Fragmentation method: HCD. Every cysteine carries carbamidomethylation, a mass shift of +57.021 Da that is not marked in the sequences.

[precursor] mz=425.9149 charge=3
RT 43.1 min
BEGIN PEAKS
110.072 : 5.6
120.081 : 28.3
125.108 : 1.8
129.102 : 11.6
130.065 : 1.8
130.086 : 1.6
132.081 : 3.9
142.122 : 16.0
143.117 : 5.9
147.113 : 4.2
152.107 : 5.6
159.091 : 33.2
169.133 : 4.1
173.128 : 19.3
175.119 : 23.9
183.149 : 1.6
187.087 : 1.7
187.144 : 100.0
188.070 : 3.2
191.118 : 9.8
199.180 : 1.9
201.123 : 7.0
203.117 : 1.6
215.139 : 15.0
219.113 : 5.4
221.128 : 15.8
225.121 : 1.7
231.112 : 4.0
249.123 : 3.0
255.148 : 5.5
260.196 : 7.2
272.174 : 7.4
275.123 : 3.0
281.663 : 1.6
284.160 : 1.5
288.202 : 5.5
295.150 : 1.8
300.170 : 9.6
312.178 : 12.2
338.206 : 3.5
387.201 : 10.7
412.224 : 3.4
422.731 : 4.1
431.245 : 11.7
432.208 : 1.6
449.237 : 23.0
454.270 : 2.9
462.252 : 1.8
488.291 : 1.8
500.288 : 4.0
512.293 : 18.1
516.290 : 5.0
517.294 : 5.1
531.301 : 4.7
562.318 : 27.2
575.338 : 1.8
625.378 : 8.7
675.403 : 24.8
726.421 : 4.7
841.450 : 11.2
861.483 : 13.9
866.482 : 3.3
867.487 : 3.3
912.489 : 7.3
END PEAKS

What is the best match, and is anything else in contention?
TLSLWLIHHR
ID confidence: 0.99
Close rivals: nothing close

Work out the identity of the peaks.
110.072 H immonium
159.091 W immonium
173.128 int LS-CO
175.119 y1
187.144 a2
201.123 int LS
215.139 b2
225.121 y3^2+
272.174 int LW-CO
275.123 int HH
281.663 y4^2+
284.160 b3-H2O
295.150 y2-NH3
300.170 int LW
312.178 y2
338.206 y5^2+
387.201 int SLW
422.731 y6-NH3^2+
431.245 y6^2+
432.208 y3-NH3
449.237 y3
500.288 int LSLW
531.301 y8^2+
562.318 y4
675.403 y5
861.483 y6

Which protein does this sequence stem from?
Regulation of nuclear pre-mRNA domain-containing protein 1B (RPRD1B, Q9NQG5), residues 25 to 34 (shared; other genes: 1).

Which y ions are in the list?
y1, y2, y3, y4, y5, y6 and y8.

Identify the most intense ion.
The signal at m/z 187.144 corresponds to a2, namely the first 2 residues (TL), charge 1+, minus CO.